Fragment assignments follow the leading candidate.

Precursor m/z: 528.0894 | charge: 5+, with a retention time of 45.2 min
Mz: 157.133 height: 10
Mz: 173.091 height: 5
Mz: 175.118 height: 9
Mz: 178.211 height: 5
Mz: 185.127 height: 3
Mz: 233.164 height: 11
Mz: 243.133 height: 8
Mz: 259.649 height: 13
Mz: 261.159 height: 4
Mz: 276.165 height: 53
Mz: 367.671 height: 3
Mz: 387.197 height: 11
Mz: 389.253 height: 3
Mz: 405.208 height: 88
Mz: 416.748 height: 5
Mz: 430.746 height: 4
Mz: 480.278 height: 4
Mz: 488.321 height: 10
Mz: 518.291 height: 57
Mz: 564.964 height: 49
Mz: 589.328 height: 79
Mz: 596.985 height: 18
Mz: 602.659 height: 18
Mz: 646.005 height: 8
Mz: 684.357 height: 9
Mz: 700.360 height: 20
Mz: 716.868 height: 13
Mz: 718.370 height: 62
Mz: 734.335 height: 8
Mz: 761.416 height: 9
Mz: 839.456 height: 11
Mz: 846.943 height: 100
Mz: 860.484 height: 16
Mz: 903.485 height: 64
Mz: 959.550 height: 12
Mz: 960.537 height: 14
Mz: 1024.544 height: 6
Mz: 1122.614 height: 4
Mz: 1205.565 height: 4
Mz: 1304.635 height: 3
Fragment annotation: 175.12 y1 | 276.17 y2 | 405.21 y3 | 518.29 y4 | 259.65 y4++ | 589.33 y5 | 718.37 y6 | 261.16 b2 | 389.25 b3 | 488.32 b4 | 761.42 b7 | 860.48 b8 | 430.75 b8++ | 959.55 b9 | 480.28 b9++ | 1122.61 b10 | 846.94 b16++ | 564.96 b16+++ | 903.49 b17++ | 602.66 b17+++ | 1024.54 b19++ | 387.20 y3-H2O | 700.36 y6-H2O | 233.16 a2 | 157.13 internal AL-CO | 185.13 internal AL | 243.13 internal IE
Leading candidate: IFKVGDTVVYPHHGAALIEAIETR
Confidence: 99%
Modified residues: none | Chemical formula: C121H190N32O34 | Error: -0.6 ppm | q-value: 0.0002 | Source protein: RNA polymerase-binding transcription factor CarD (carD, A0R561) | Position in protein: 2-25 | Species: Mycolicibacterium smegmatis

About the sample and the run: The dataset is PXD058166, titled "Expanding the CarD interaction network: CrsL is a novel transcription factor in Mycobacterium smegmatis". The analysed material came from Mycolicibacterium smegmatis. Experimental condition: material: cells; genotype: CarD-FLAG; treatment: anhydrotetracycline induction; dose: 1 ng/mL anhydrotetracycline; time: exponential phase (6 h); medium: Middlebrook 7H9 with 0.2% glycerol and 0.05% Tween 80; extract: anti-FLAG immunoprecipitation eluate. Protease for the digest: trypsin. Measured on Orbitrap Fusion Lumos (HCD).